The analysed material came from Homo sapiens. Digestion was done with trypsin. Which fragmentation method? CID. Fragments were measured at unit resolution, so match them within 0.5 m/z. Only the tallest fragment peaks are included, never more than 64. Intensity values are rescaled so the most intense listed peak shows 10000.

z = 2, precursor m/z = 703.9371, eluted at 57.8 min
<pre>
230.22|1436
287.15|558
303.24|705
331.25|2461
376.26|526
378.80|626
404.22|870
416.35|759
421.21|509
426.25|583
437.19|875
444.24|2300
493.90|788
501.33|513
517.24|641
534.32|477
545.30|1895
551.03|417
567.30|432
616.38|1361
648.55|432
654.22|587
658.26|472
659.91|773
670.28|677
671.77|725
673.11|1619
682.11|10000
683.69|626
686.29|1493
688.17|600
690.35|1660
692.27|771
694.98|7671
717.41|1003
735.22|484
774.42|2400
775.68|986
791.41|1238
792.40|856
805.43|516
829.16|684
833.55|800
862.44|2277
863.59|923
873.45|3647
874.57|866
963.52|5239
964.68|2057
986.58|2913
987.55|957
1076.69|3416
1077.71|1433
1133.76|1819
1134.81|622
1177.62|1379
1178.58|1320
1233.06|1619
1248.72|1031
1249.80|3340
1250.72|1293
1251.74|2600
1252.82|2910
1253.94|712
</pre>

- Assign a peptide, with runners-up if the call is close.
  [TMT6plex]-TITATGVLFVR
Estimated probability: 90%
Alternatives: none

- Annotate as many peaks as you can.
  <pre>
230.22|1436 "?"
287.15|558 "?"
303.24|705 "a_1"
331.25|2461 "b_1"
376.26|526 "?"
378.80|626 "?"
404.22|870 "y_3-NH3"
416.35|759 "a_2"
421.21|509 "y_3"
426.25|583 "b_2-H2O"
437.19|875 "?"
444.24|2300 "b_2"
493.90|788 "?"
501.33|513 "?"
517.24|641 "?"
534.32|477 "y_4"
545.30|1895 "b_3"
551.03|417 "?"
567.30|432 "?"
616.38|1361 "b_4"
648.55|432 "?"
654.22|587 "?"
658.26|472 "?"
659.91|773 "?"
670.28|677 "?"
671.77|725 "?"
673.11|1619 "?"
682.11|10000 "?"
683.69|626 "?"
686.29|1493 "?"
688.17|600 "?"
690.35|1660 "y_6"
692.27|771 "?"
694.98|7671 "precursor-H2O 2+"
717.41|1003 "b_5"
735.22|484 "?"
774.42|2400 "b_6"
775.68|986 "?"
791.41|1238 "y_7"
792.40|856 "?"
805.43|516 "?"
829.16|684 "?"
833.55|800 "?"
862.44|2277 "y_8"
863.59|923 "y_8 M+1"
873.45|3647 "b_7"
874.57|866 "b_7 M+1"
963.52|5239 "y_9"
964.68|2057 "y_9 M+1"
986.58|2913 "b_8"
987.55|957 "b_8 M+1"
1076.69|3416 "y_10"
1077.71|1433 "y_10 M+1"
1133.76|1819 "b_9"
1134.81|622 "b_9 M+1"
1177.62|1379 "?"
1178.58|1320 "?"
1233.06|1619 "?"
1248.72|1031 "?"
1249.80|3340 "?"
1250.72|1293 "?"
1251.74|2600 "?"
1252.82|2910 "?"
1253.94|712 "?"
</pre>

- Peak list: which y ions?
  y3, y4, y6, y7, y8, y9 and y10.

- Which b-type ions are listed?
  b1, b2, b3, b4, b5, b6, b7, b8 and b9.

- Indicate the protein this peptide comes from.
  Tyrosine-protein kinase transmembrane receptor ROR2 (ROR2, Q01974), residues 143 to 153.